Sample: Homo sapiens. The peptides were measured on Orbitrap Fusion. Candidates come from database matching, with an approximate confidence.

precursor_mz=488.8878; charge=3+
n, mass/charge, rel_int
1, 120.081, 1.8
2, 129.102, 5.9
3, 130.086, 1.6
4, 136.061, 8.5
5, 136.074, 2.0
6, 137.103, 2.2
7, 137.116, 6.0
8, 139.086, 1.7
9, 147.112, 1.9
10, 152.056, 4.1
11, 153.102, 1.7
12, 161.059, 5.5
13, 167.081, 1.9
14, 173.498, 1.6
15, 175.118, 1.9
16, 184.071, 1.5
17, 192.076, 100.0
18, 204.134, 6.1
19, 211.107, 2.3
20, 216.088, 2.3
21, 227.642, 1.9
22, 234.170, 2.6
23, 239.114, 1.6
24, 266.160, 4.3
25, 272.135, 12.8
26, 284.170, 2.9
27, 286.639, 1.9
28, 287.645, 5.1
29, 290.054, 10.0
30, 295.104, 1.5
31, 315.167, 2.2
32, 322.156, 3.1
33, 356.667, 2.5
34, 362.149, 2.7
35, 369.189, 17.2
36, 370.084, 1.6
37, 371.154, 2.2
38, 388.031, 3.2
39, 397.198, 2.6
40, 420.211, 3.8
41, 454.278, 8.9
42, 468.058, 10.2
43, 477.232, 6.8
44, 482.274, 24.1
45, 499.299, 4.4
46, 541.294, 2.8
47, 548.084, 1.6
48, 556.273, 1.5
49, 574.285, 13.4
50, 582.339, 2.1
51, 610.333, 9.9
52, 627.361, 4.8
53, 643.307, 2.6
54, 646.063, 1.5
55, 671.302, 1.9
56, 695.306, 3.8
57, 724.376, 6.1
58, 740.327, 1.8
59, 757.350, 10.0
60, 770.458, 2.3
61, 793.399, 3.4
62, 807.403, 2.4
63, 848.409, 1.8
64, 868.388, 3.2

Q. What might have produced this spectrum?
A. RDPLQNS(ph)PGSEGK - confident

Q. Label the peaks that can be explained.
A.
- y1-H2O, 129.10
- y1-NH3, 130.09
- y1, 147.11
- y2, 204.13
- b2, 272.14
- y6(2+), 287.65
- y3-H2O, 315.17
- y7-H3PO4(2+), 322.16
- b3, 369.19
- int PGSE, 371.15
- b7-H3PO4(2+), 397.20
- y4, 420.21
- a4, 454.28
- y5, 477.23
- b4, 482.27
- y6-H2O, 556.27
- y6, 574.29
- a5, 582.34
- b5, 610.33
- y7-H3PO4, 643.31
- b6, 724.38
- y8-H3PO4, 757.35
- b7-H3PO4, 793.40

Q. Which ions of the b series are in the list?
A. b2, b3, b4, b5 and b6.